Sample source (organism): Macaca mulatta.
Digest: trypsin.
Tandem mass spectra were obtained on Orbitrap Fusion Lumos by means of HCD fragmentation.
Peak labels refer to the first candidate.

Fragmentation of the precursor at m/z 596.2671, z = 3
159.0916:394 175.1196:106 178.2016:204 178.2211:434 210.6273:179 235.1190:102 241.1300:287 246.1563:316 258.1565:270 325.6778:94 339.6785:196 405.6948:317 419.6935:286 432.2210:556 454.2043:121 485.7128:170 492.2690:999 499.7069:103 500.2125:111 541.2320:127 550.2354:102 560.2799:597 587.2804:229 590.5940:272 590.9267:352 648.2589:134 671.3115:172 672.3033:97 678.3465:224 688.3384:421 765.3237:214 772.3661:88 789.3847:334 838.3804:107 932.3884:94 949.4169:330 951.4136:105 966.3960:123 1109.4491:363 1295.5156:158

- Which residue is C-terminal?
  Arginine (R).

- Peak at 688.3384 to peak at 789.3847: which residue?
  The gap comes to 101.0463. The residue that fits is threonine (T), residue mass 101.0477.

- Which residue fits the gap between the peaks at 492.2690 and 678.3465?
  The residue matching the gap of 186.0775 is tryptophan (W), residue mass 186.0793.

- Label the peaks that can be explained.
  175.1196 y(1)
246.1563 y(2)
432.2210 y(4)
560.2799 y(5)
688.3384 y(6)
789.3847 y(7)
949.4169 y(8)
1109.4491 y(9)
765.3237 y(12) 2+
258.1565 b(2)
492.2690 b(4)
678.3465 b(5)
339.6785 b(5) 2+
838.3804 b(6)
419.6935 b(6) 2+
499.7069 b(7) 2+
550.2354 b(8) 2+
671.3115 y(6)-NH3
772.3661 y(7)-NH3
932.3884 y(8)-NH3
241.1300 b(2)-NH3
541.2320 b(8)-H2O 2+
590.5940 precursor-NH3 3+
235.1190 int. PH
159.0916 imm W
500.2125 b(7) 2+ 13C
590.9267 precursor-NH3 3+ 13C

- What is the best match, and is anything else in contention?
  TRPHWC[Carbamidomethyl]C[Carbamidomethyl]TQQGEAR
Est. probability: 99%